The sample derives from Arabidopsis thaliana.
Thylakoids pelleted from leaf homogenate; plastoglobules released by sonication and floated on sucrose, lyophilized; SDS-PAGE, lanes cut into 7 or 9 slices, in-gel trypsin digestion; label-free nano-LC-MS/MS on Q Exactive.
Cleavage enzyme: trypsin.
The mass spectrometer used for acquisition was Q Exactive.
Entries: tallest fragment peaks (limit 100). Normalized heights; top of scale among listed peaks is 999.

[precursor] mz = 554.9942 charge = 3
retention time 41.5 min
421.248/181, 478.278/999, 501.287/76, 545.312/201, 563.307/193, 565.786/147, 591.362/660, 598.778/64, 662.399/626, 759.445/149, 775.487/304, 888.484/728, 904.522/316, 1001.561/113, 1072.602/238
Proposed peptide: KYGLTPVELALGFVR 0.90
Modifications: none
Elemental formula: C79H127N19O20
Calculated monoisotopic mass: 1661.9505 Da
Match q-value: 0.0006
Precursor neutral mass: 1661.961 Da
Order taken from the database: K1-V7, F13-R15
Ion assignments: y4 478.28, b8 888.48, y5 591.36, y6 662.40, y8 904.52, y7 775.49, b10 1072.60, b5-18 545.31, y3 421.25, b7 759.45, b9 1001.56, b9^2 501.29